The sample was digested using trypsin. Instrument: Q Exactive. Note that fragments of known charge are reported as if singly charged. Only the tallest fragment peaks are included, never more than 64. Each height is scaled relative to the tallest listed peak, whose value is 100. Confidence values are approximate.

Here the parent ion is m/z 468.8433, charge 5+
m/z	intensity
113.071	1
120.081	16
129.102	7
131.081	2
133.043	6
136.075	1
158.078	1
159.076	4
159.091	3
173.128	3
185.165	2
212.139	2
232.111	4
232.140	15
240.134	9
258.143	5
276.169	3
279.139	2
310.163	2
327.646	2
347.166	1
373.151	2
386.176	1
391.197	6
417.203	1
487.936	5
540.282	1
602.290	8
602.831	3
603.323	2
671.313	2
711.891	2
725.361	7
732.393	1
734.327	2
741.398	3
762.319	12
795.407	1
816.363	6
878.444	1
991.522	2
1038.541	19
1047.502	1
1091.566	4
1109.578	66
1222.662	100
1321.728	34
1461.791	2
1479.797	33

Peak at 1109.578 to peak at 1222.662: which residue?
Subtraction gives 113.084, which matches the residue mass of leucine or isoleucine (L/I) (113.084).

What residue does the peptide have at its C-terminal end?
R, arginine.

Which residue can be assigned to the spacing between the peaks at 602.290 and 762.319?
The residue matching the gap of 160.029 is cysteine (C) with carbamidomethylation, residue mass 160.031.

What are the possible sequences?
#1 FKDPNC(+57.02)VGTVLASRPHTLDGR (prob. 0.99)

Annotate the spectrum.
* 232.140 = y2
* 347.166 = y3
* 795.407 = y7
* 1038.541 = y9
* 1109.578 = y10
* 1222.662 = y11
* 1321.728 = y12
* 711.891 = y13^2+
* 1479.797 = y14
* 276.169 = b2
* 391.197 = b3
* 602.290 = b5
* 762.319 = b6
* 1091.566 = y10-H2O
* 602.831 = y11-H2O^2+
* 603.323 = y11-NH3^2+
* 1461.791 = y14-H2O
* 373.151 = b6-NH3^2+
* 734.327 = a6
* 131.081 = int(GT-CO)
* 159.076 = int(GT)
* 240.134 = int(VGT-H2O)
* 258.143 = int(VGT)
* 120.081 = F immonium
* 133.043 = C(cam) immonium